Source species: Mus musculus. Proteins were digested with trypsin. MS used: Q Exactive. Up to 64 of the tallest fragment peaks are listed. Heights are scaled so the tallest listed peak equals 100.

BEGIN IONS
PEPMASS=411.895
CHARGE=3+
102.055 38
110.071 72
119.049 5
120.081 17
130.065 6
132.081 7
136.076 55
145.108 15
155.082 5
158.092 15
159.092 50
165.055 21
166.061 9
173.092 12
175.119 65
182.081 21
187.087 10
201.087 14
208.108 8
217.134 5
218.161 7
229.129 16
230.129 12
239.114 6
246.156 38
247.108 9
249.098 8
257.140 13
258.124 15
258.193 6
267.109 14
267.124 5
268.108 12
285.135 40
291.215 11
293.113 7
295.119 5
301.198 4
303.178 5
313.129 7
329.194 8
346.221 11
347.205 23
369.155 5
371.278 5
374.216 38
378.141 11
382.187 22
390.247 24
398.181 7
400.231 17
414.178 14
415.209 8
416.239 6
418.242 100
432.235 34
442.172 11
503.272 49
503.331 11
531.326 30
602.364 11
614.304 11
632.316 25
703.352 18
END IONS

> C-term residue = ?
Arginine, R.

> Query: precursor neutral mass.
A neutral mass of 1232.663 Da follows from (m/z − 1.00728) × 3.

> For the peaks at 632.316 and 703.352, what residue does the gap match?
Here the gap is 71.036, a match for alanine (A) with its residue mass of 71.037.

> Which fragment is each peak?
175.119 [y1+] | 432.235 [y3+] | 503.272 [y4+] | 632.316 [y5+] | 703.352 [y6+] | 246.156 [b1+] | 347.205 [b2+] | 418.242 [b3+] | 531.326 [b4+] | 602.364 [b5+] | 158.092 [y1-NH3+] | 229.129 [y2-NH3+] | 415.209 [y3-NH3+] | 208.108 [y3-NH3++] | 614.304 [y5-H2O+] | 329.194 [b2-H2O+] | 400.231 [b3-H2O+] | 218.161 [a1+] | 390.247 [a3+] | 503.331 [a4+] | 155.082 [int(TA-H2O)] | 173.092 [int(TA)] | 201.087 [int(AE)] | 230.129 [int(AW-CO)] | 258.124 [int(AW)] | 102.055 [immonium E] | 159.092 [immonium W] | 145.108 [tag ion]

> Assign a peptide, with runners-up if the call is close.
[+144.1021]-TTAIAEAWAR [near certain]

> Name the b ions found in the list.
b1, b2, b3, b4 and b5.

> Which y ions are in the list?
y1, y3, y4, y5 and y6.

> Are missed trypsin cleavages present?
No site was missed.